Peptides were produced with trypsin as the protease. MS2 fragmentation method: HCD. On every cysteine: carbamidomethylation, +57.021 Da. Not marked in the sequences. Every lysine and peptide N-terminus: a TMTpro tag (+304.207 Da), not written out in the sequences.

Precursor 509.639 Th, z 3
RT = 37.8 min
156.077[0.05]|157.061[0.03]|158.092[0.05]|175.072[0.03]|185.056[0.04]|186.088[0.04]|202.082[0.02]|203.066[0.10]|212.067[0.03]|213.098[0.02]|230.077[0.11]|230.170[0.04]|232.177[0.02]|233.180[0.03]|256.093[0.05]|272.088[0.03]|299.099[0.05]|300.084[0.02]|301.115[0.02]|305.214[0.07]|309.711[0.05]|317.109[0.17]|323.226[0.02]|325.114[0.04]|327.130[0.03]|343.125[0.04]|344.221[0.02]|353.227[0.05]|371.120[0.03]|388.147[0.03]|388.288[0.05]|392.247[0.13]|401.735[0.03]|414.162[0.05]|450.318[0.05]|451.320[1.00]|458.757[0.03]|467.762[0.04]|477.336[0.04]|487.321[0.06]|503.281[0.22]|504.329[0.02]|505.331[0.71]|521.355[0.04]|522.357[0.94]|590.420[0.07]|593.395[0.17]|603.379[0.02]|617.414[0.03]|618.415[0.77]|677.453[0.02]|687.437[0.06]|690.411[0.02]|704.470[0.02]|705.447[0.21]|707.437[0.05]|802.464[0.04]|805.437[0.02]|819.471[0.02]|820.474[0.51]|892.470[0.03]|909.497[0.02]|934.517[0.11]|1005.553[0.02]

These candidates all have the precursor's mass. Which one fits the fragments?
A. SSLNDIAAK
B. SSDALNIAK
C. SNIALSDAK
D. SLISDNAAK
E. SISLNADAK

SLISDNAAK, listed as D.

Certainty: very high, 99%
Interpreted peaks: 451.320 = y1, 522.357 = y2, 618.415 = b3, 505.331 = b2, 820.474 = b5, 503.281 = y7-NH3^2, 705.447 = b4, 593.395 = y3, 317.109 = internal-SDN, 392.247 = b1, 934.517 = b6, 230.077 = internal-DN, 203.066 = internal-SD, 590.420 = a3, 305.214 = tag ion, 687.437 = b4-H2O, 487.321 = b2-H2O, 158.092 = internal-NA-CO, 299.099 = internal-SDN-H2O, 707.437 = y4, 477.336 = a2, 186.088 = internal-NA, 185.056 = internal-SD-H2O, 802.464 = b5-H2O, 892.470 = y6-NH3, 388.147 = internal-SDNA, 175.072 = internal-SD-CO, 805.437 = y5-NH3, 690.411 = y4-NH3, 677.453 = a4, 202.082 = internal-DN-CO, 909.497 = y6, 301.115 = internal-DNA, 1005.553 = b7